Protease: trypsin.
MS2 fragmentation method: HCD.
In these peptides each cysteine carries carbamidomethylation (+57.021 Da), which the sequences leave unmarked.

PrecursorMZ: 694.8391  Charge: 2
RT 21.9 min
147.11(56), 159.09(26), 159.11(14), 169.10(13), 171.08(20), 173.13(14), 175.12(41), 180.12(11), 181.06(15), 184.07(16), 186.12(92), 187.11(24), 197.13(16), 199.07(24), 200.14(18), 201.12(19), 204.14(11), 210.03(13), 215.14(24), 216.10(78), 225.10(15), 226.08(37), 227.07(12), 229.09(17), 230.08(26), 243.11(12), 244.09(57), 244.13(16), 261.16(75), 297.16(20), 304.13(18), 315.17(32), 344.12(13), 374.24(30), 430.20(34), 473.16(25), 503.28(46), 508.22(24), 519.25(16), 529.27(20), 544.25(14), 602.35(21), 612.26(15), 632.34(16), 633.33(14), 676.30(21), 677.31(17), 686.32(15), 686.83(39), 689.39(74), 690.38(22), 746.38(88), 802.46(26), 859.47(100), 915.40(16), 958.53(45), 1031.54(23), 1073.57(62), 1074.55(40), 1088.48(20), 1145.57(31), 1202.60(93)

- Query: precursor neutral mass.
  Result 1387.664 Da; calc: (m/z − 1.00728) × 2.

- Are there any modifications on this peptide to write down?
  No modification to report.

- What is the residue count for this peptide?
  Residue count: 12.

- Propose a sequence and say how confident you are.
  NENDNISVEINK
Probability correct: 0.99

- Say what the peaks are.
  216.10 a2, 261.16 y2, 689.39 y6, 244.09 b2, 147.11 y1, 503.28 y4, 226.08 b2-H2O, 430.20 int DNIS, 315.17 int NIS, 374.24 y3, 802.46 y7, 473.16 b4, 1031.54 y9, 602.35 y5, 297.16 int NIS-H2O, 244.13 y2-NH3, 686.32 p-NH3^2, 344.12 int NDN, 227.07 b2-NH3

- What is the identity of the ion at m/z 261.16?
  The peak at m/z 261.16 is the ion y2, which here means the last 2 residues (NK), charge 1+.

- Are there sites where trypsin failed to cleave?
  None present.